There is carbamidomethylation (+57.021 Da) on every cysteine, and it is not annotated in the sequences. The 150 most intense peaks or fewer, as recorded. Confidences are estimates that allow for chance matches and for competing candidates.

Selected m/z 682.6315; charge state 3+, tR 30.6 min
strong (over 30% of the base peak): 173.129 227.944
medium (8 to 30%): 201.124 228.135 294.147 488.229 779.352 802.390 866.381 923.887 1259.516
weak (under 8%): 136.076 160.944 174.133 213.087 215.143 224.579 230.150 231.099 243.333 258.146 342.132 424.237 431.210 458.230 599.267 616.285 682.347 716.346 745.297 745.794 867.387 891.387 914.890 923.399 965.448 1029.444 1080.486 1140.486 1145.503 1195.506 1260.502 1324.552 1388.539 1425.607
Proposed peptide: SLGGLETEDDYSYQGHM[Oxidation]K
Confidence: near certain
Modifications: oxidation on M17
Chemical formula: C86H128N22O34S
Calculated monoisotopic mass: 2044.8684 Da
Mass error: +2.1 ppm
Explained intensity: 69%
Bonds covered: 12 of 17
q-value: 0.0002
Observed mass: 2044.873 Da
Order not fixed by the main ion series: S1-L2, G4-E6, M17-K18
Annotated peaks: {"136.076": "imm(Y)", "173.129": "a2", "174.133": "a2 M+1", "201.124": "b2", "213.087": "ET-H2O internal", "228.135": "LGG internal", "230.150": "a3", "231.099": "ET internal", "258.146": "b3", "294.147": "y2", "431.210": "y3", "488.229": "y4", "599.267": "y5-NH3", "616.285": "y5", "745.297": "y12++", "745.794": "y12++ M+1", "779.352": "y6", "802.390": "y7-CH4SO", "866.381": "y7", "867.387": "y7 M+1", "891.387": "y16-CH4SO++", "923.399": "y16++", "965.448": "y8-CH4SO", "1029.444": "y8", "1195.506": "y10-CH4SO", "1259.516": "y10", "1324.552": "y11-CH4SO", "1388.539": "y11"}

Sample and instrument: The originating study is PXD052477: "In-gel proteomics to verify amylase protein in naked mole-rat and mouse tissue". The study covers Mus musculus and Heterocephalus glaber. Experimental condition: extract: in-gel tryptic digest. Enzyme: trypsin. Mass spectrometer Orbitrap Exploris 480, fragmentation HCD.